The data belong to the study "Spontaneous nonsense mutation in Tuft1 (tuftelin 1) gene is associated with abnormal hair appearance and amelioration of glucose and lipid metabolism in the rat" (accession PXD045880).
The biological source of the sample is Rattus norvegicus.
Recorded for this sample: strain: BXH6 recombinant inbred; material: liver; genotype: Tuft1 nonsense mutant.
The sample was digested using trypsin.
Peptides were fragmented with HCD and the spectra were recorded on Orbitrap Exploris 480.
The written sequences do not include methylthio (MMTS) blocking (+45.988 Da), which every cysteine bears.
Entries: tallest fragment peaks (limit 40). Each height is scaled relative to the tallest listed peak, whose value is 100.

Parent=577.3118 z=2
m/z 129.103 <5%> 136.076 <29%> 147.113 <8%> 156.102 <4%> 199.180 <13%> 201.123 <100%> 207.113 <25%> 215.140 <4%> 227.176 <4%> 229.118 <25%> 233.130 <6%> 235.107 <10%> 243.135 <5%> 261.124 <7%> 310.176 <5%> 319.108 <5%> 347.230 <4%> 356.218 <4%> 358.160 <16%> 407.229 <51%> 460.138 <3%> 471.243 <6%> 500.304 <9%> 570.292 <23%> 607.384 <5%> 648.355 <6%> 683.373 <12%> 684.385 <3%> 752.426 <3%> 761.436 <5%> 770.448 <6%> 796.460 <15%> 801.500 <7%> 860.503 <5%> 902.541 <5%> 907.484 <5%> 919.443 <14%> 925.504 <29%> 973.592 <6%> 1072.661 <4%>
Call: DIELLYPYK
Probability correct: 99%
Other contenders: none in contention
Modifications: none
Molecular formula: C56H84N10O16
Theoretical neutral mass: 1152.6067 Da
Precursor error: +2.1 ppm
Matched intensity: 71%
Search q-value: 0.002
Protein match: Epoxide hydrolase 1 (Ephx1, P07687)
Position in protein: 278-286
Organism: Rattus norvegicus
Precursor neutral mass: 1152.609 Da
Stretches of unproven order: D1-I2
Fragment matches:
* 147.113 = y1
* 310.176 = y2
* 407.229 = y3
* 570.292 = y4
* 683.373 = y5
* 796.460 = y6
* 925.504 = y7
* 229.118 = b2
* 358.160 = b3
* 471.243 = b4
* 129.103 = y1-H2O
* 907.484 = y7-H2O
* 201.123 = a2
* 215.140 = int IE-CO
* 233.130 = int YP-CO
* 243.135 = int IE
* 261.124 = int YP
* 356.218 = int IEL
* 136.076 = imm Y
Another precursor seems to contribute: LLGNM(ox)IVIVLGHHLGK, 3+, precursor 577.34. Ions: b2 227.176, y6 648.355, y7 761.436, y8 860.503, y9 973.592, y10 1072.661